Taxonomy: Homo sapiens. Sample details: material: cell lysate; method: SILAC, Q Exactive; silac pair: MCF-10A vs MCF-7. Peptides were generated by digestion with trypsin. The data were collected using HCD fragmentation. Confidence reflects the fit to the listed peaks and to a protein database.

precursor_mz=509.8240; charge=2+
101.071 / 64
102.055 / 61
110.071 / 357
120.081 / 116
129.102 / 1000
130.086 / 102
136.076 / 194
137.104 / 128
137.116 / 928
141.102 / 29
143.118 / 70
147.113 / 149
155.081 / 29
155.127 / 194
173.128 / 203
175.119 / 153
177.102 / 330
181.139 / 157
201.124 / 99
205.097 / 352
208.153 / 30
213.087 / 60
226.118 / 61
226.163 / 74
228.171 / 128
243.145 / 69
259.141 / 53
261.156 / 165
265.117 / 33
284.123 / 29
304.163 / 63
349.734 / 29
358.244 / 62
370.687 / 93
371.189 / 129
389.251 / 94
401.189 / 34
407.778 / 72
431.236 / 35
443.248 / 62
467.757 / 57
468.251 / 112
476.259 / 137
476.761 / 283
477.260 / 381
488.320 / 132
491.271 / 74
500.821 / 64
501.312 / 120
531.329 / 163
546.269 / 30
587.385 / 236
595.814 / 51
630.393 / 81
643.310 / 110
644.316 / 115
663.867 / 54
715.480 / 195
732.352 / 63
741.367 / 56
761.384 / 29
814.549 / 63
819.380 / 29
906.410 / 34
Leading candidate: GFVKVVKNK
Certainty: high
Other possibilities: none in contention
PTMs: none
Formula: C48H83N13O11
Bonds covered: 7 of 8
Protein match: Large ribosomal subunit protein uL18 (RPL5, P46777)
Organism: Homo sapiens
Neutral mass: 1017.633 Da
Interpreted peaks: Imm-F = 120.081, y1-H2O = 129.102, y1-NH3 = 130.086, y1 = 147.113, a2 = 177.102, b2 = 205.097, y2-H2O = 243.145, y2 = 261.156, b3 = 304.163, y6-NH3^2 = 349.734, y6^2 = 358.244, y3 = 389.251, y7^2 = 407.778, y4 = 488.320, parent-H2O^2 = 500.821, parent-NH3^2 = 501.312, b5 = 531.329, y5 = 587.385, b6 = 630.393, y6 = 715.480, y7 = 814.549